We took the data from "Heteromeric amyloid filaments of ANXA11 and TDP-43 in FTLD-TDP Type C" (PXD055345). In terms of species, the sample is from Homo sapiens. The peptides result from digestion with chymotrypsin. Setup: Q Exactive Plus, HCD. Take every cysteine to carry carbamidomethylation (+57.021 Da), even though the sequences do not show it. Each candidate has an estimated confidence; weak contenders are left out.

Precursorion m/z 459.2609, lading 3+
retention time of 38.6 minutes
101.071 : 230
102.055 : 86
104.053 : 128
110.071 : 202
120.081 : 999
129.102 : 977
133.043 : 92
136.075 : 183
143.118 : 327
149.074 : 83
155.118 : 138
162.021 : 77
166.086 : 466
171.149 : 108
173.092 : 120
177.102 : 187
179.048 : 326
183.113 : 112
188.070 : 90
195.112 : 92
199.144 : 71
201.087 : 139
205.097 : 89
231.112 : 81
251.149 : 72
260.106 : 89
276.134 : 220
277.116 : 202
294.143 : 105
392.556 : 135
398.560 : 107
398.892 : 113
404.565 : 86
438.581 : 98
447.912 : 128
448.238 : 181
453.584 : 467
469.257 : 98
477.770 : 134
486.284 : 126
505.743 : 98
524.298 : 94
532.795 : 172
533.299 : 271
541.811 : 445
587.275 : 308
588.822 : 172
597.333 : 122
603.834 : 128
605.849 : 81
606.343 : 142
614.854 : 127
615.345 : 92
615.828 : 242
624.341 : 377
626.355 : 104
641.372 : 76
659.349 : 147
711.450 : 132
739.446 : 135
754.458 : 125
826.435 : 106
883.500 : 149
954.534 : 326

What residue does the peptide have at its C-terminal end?
It is phenylalanine (F).

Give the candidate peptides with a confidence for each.
KAELERLNKQF
Assignment confidence: 0.99

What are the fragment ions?
120.081 → immonium F
453.584 → precursor-NH3(3+)
166.086 → y1
541.811 → b9(2+)
624.341 → y10(2+)
954.534 → b8
533.299 → b9-NH3(2+)
615.828 → y10-NH3(2+)
101.071 → immonium Q
276.134 → y2-H2O
277.116 → y2-NH3
588.822 → y9(2+)
201.087 → int AE
477.770 → b8(2+)
597.333 → b10-NH3(2+)
173.092 → int AE-CO
183.113 → b2-NH3
294.143 → y2
469.257 → b8-NH3(2+)
524.298 → y8(2+)
615.345 → y10-H2O(2+)
102.055 → immonium E
605.849 → b10(2+)